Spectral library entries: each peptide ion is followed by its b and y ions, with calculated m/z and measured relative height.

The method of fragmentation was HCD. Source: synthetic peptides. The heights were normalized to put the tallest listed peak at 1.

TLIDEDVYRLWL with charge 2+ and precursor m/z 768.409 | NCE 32
132.102 : 0.02 (y1+)
215.139 : 0.81 (b2+)
318.181 : 0.08 (y2+)
328.223 : 0.06 (b3+)
443.250 : 0.05 (b4+)
553.280 : 0.03 (b9++)
587.366 : 0.13 (y4+)
687.320 : 0.03 (b6+)
702.862 : 0.01 (b11++)
750.430 : 0.31 (y5+)
786.388 : 0.01 (b7+)
849.498 : 0.30 (y6+)
964.525 : 0.36 (y7+)
1093.568 : 0.38 (y8+)
1105.552 : 0.17 (b9+)
1208.595 : 1.00 (y9+)
1218.636 : 0.21 (b10+)
1321.679 : 0.64 (y10+)
1404.716 : 0.02 (b11+)

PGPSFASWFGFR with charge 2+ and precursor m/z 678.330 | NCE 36
155.081 : 0.36 (b2+)
175.119 : 0.16 (y1+)
252.134 : 0.03 (b3+)
322.187 : 0.01 (y2+)
339.166 : 0.07 (b4+)
379.209 : 0.17 (y3+)
486.235 : 0.04 (b5+)
509.251 : 0.10 (y8++)
526.277 : 0.22 (y4+)
557.272 : 0.01 (b6+)
601.293 : 0.09 (y10++)
644.304 : 0.01 (b7+)
712.357 : 0.27 (y5+)
799.389 : 0.85 (y6+)
870.426 : 1.00 (y7+)
1017.494 : 0.70 (y8+)
1104.526 : 0.76 (y9+)
1201.579 : 0.26 (y10+)
1258.600 : 0.70 (y11+)

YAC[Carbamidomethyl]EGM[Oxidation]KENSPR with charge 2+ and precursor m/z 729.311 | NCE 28
235.108 : 0.08 (b2+)
272.172 : 0.15 (y2+)
359.204 : 0.14 (y3+)
395.138 : 0.16 (b3+)
473.247 : 0.20 (y4+)
524.181 : 0.08 (b4+)
602.289 : 0.19 (y5+)
612.261 : 1.00 (y10++)
647.779 : 0.33 (y11++)
730.384 : 0.13 (y6+)
877.420 : 0.08 (y7+)
934.441 : 0.34 (y8+)
985.375 : 0.08 (b8+)
1063.484 : 0.18 (y9+)
1099.418 : 0.09 (b9+)
1186.450 : 0.06 (b10+)
1223.514 : 0.09 (y10+)

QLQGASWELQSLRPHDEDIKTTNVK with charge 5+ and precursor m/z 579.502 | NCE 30
147.113 : 0.17 (y1+)
242.150 : 0.20 (b2+)
246.181 : 0.05 (y2+)
345.711 : 0.09 (y6++)
360.224 : 0.02 (y3+)
370.208 : 0.11 (b3+)
402.253 : 0.49 (y7++)
427.230 : 0.09 (b4+)
459.766 : 0.03 (y8++)
461.272 : 0.06 (y4+)
498.267 : 0.13 (b5+)
518.274 : 0.06 (y13+++)
524.288 : 0.15 (y9++)
555.969 : 0.07 (y14+++)
562.320 : 0.33 (y5+)
581.801 : 0.04 (y10++)
584.979 : 0.54 (y15+++)
616.311 : 0.05 (b16+++)
627.666 : 0.77 (y16+++)
650.331 : 0.05 (y11++)
665.360 : 1.00 (y17+++)
690.414 : 0.14 (y6+)
698.857 : 0.10 (y12++)
708.375 : 0.75 (y18+++)
735.363 : 0.06 (b19+++)
770.401 : 0.15 (y19+++)
771.378 : 0.11 (b7+)
776.908 : 0.03 (y13++)
799.412 : 0.15 (y20+++)
803.499 : 0.05 (y7+)
833.450 : 0.05 (y14++)
876.966 : 0.27 (y15++)
900.421 : 0.06 (b8+)
918.525 : 0.04 (y8+)
940.995 : 0.12 (y16++)
997.537 : 0.07 (y17++)
1047.568 : 0.03 (y9+)
1062.058 : 0.04 (y18++)
1162.595 : 0.03 (y10+)

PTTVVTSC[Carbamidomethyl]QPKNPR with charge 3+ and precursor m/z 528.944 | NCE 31
175.119 : 0.10 (y1+)
199.108 : 0.27 (b2+)
272.172 : 0.16 (y2+)
300.155 : 0.10 (b3+)
306.185 : 0.05 (y5++)
386.215 : 0.09 (y3+)
399.224 : 0.08 (b4+)
450.229 : 0.06 (y7++)
493.745 : 0.16 (y8++)
498.292 : 0.03 (b5+)
544.269 : 0.67 (y9++)
593.803 : 1.00 (y10++)
599.340 : 0.02 (b6+)
611.362 : 0.48 (y5+)
643.338 : 0.40 (y11++)
686.372 : 0.01 (b7+)
693.862 : 0.71 (y12++)
739.421 : 0.10 (y6+)
744.385 : 0.43 (y13++)
899.452 : 0.09 (y7+)
986.484 : 0.16 (y8+)
1087.531 : 0.26 (y9+)
1186.600 : 0.13 (y10+)

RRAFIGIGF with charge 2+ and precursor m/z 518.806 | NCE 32
166.086 : 0.67 (y1+)
223.108 : 1.00 (y2+)
266.161 : 0.08 (b4++)
313.210 : 0.07 (b2+)
322.703 : 0.09 (b5++)
336.192 : 0.07 (y3+)
351.214 : 0.54 (b6++)
393.213 : 0.04 (y4+)
407.756 : 0.43 (b7++)
436.267 : 0.46 (b8++)
531.315 : 0.06 (b4+)
701.421 : 0.22 (b6+)
814.505 : 0.09 (b7+)
871.526 : 0.06 (b8+)